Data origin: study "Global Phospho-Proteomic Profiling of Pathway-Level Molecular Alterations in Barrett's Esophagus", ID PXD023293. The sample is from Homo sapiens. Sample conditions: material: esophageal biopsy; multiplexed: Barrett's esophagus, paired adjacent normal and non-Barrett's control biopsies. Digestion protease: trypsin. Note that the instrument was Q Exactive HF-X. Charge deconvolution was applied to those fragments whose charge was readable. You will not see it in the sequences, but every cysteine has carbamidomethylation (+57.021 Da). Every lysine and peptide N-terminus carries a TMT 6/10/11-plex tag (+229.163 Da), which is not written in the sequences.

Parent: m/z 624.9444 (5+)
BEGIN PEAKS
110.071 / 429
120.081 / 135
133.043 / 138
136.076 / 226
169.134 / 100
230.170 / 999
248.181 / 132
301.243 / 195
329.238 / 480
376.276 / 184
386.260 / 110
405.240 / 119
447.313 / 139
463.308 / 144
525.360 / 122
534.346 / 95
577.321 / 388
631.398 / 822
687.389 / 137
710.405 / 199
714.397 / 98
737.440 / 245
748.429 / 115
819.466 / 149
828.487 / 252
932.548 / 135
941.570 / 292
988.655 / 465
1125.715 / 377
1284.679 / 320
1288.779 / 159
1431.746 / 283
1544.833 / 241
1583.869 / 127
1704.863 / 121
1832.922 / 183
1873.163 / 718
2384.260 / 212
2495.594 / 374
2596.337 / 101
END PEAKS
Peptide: VPVPDERFDFLCQYHKPASK
Match confidence: 0.99
Alternative assignments: none
Modifications: only the fixed ones | Share of listed intensity explained: 65% | Bonds covered: 14 of 19 | Protein match: Obg-like ATPase 1 (OLA1, Q9NTK5) | Residues: 64-83 | Species: Homo sapiens | Precursor neutral mass: 3119.686 Da
Identified fragments: imm H 110.07; imm F 120.08; imm C(cam) 133.04; imm Y 136.08; tag ion 230.17; a1 301.24; b1 329.24; y1 376.28; y2 463.31; b3 525.36; y3 534.35; y4 631.40; b5 737.44; y5 988.66; y6 1125.72; b9 1284.68; y7 1288.78; b10 1431.75; b11 1544.83; b12 1704.86; b13 1832.92; y15 2384.26; y17 2596.34